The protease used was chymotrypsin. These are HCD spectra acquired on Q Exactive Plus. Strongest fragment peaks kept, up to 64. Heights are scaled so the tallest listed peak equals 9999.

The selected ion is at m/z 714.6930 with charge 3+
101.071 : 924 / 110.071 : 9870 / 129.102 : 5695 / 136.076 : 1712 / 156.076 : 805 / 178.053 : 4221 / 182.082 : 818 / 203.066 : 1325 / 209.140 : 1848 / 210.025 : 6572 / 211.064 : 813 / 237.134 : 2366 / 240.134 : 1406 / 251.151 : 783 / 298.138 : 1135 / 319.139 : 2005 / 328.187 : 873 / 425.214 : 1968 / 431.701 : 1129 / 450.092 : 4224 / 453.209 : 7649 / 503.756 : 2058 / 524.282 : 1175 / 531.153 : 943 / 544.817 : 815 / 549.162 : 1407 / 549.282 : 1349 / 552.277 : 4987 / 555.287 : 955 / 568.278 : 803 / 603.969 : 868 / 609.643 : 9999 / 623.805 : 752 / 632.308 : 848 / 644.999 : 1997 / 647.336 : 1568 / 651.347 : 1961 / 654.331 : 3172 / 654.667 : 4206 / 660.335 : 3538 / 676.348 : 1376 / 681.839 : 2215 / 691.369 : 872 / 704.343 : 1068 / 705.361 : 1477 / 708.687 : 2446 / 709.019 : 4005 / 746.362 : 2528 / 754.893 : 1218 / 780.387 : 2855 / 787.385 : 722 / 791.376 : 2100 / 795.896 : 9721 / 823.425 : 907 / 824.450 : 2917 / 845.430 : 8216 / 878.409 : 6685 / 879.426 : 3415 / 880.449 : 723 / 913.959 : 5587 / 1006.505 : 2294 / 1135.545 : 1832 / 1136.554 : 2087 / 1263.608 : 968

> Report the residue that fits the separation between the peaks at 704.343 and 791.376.
The gap is 87.033, which matches serine (S), residue mass 87.032.

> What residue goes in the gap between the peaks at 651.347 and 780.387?
The distance between the peaks is 129.040, which fits the residue mass of glutamate (E), 129.043.

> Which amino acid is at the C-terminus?
Tyrosine, symbol Y.

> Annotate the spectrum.
Q immonium at 101.07, H immonium at 110.07, Y immonium at 136.08, y1 at 182.08, b2 at 203.07, internal HV-CO at 209.14, internal HV at 237.13, internal IH at 251.15, b3-H2O at 298.14, y2 at 319.14, internal VVE at 328.19, a4 at 425.21, b4 at 453.21, y9²⁺ at 503.76, a5 at 524.28, b5 at 552.28, y10²⁺ at 568.28, y16³⁺ at 609.64, y11²⁺ at 632.31, y17³⁺ at 647.34, b6 at 651.35, b12²⁺ at 676.35, y12²⁺ at 681.84, y6 at 704.34, prec-H2O³⁺ at 708.69, prec-NH3³⁺ at 709.02, y13²⁺ at 746.36, b7 at 780.39, y14-NH3²⁺ at 787.39, y7 at 791.38, y14²⁺ at 795.90, y15²⁺ at 845.43, y8 at 878.41, y16²⁺ at 913.96, y9 at 1006.51, y10 at 1135.55, b10 at 1136.55, y11 at 1263.61

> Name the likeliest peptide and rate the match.
DSIHVVEVQEKSSGRTAHY, very high, 99%